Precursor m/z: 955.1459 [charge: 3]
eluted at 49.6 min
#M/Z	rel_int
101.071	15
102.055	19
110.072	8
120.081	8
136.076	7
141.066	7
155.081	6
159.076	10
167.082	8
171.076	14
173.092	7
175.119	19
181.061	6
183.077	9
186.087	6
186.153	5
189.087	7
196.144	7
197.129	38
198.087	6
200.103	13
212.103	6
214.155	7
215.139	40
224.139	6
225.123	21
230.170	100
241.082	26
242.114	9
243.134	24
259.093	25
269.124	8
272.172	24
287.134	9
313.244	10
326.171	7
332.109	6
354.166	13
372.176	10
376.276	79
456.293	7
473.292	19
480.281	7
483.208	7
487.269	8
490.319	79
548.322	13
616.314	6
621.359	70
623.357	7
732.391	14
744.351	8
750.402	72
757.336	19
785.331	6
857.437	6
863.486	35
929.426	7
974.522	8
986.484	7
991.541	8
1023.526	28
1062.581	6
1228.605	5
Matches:
#1 ELEEISERLEEAGGATSAQIEMNK[+229.1629] (fairly high)
Modifications: a TMT 6/10/11-plex tag on K24
Calculated monoisotopic mass: 2862.4120 Da
Precursor error: +1.4 ppm
Share of listed intensity explained: 72%
Cleavages seen: 11 of 23
Residues whose order the peaks leave open: E1-L2, E4-R8, L9-E10, E11-S17
Ions assigned:
376.28	y(1)
490.32	y(2)
621.36	y(3)
750.40	y(4)
863.49	y(5)
991.54	y(6)
1062.58	y(7)
243.13	b(2)
372.18	b(3)
986.48	b(8)
1228.61	b(10)
473.29	y(2)-NH3
732.39	y(4)-H2O
974.52	y(6)-NH3
487.27	y(6)-H2O++
225.12	b(2)-H2O
354.17	b(3)-H2O
483.21	b(4)-H2O
102.06	a(1)
215.14	a(2)
141.07	internal-SA-H2O
155.08	internal-AT-H2O
159.08	internal-SA
171.08	internal-TS-H2O
173.09	internal-AT
186.09	internal-AGG
189.09	internal-TS
200.10	internal-AQ
241.08	internal-EE-H2O
259.09	internal-EE
269.12	internal-SAQ-H2O
287.13	internal-SAQ
101.07	immonium Q
230.17	whole tag

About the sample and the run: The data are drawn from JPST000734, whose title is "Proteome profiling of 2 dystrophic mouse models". Sample: Mus musculus. Recorded for this sample: strain: C57BL/6 background; material: tibialis anterior muscle; health: mixed: healthy and Duchenne muscular dystrophy models; time: 80 weeks of age; multiplexed genotypes: wild type, mdx, mdx52 (3 mice each); fraction: IEF fraction 21. Proteins were subjected to digestion with trypsin. Spectra from Q Exactive, fragmentation method HCD.